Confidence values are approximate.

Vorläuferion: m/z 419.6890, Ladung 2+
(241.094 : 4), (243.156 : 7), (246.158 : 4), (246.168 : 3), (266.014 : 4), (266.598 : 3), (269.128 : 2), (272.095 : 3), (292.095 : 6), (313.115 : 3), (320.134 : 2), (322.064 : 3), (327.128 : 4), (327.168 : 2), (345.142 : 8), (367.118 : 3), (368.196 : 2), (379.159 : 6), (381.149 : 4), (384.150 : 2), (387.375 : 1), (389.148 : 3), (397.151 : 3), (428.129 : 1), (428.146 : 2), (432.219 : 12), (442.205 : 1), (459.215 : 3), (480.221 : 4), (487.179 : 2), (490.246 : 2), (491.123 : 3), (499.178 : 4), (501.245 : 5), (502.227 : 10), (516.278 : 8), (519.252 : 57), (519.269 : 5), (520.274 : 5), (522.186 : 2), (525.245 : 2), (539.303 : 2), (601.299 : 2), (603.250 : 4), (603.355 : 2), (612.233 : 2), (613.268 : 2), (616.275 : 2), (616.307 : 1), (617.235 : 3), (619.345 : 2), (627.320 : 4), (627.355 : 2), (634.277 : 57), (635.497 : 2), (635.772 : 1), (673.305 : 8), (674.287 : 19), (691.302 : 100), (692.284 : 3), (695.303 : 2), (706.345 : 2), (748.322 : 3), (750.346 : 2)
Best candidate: FGDSGEAR (prob. 99%)
Modified residues: none; Chemical formula: C34H51N11O14; Calculated mass: 837.3617 Da; Precursor mass error: +2.1 ppm; Matched intensity: 63%; Cleavages seen: 5 of 7; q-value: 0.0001; Protein match: Aminopeptidase N (pepN, Q57EC3); Neutral mass: 837.363 Da
Identified fragments: 246.158 -> y2 | 345.142 -> internal SGEA | 389.148 -> b4-H2O | 432.219 -> y4 | 501.245 -> y5-H2O | 502.227 -> y5-NH3 | 519.252 -> y5 | 616.275 -> y6-H2O | 634.277 -> y6 | 674.287 -> y7-NH3 | 691.302 -> y7

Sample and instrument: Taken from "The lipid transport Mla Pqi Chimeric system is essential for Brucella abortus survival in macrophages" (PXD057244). Species: Brucella abortus. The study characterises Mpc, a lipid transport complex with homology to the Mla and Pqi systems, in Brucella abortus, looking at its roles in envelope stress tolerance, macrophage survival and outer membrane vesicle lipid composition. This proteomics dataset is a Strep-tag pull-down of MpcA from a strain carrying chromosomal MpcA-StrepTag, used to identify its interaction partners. Cells lysed with DDM buffer and sonicated; avidin blocking; MpcA-StrepTag affinity purification on MagStrep XT beads; FASP tryptic digestion; LC-MS/MS on a timsTOF Pro. Recorded for this sample: material: cell lysate; extract: Strep-tag affinity pull-down of MpcA (MagStrep XT beads). Proteolytic enzyme: trypsin. Which instrument? timsTOF Pro.